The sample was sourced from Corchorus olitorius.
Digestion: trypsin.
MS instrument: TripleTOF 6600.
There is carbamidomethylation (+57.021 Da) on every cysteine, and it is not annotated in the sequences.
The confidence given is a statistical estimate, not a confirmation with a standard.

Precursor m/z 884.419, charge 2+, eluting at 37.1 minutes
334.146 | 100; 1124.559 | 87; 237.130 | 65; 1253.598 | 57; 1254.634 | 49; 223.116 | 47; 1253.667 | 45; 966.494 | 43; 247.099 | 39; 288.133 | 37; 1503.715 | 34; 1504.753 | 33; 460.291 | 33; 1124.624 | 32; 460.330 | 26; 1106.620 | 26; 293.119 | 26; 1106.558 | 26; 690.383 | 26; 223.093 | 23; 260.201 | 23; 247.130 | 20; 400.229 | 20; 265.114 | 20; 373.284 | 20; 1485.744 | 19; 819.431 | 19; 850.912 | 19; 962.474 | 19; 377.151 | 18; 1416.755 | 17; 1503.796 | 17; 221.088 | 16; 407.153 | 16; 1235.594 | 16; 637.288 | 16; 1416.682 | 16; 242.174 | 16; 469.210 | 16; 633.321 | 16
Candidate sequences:
  YTSYEGTFETESILK | 99%
Chemical formula: C80H118N16O29; Intensity explained: 52%; Bonds covered: 10 of 14; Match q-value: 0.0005; Species: Corchorus olitorius
Peak labels: 260.201 [y2], 373.284 [y3], 460.330 [y4], 690.383 [y6], 819.431 [y7], 966.494 [y8], 1124.559 [y10], 1253.598 [y11], 1416.682 [y12], 1503.715 [y13], 265.114 [b2], 1106.558 [y10-H2O], 1235.594 [y11-H2O], 1485.744 [y13-H2O], 247.099 [b2-H2O], 334.146 [b3-H2O], 237.130 [a2]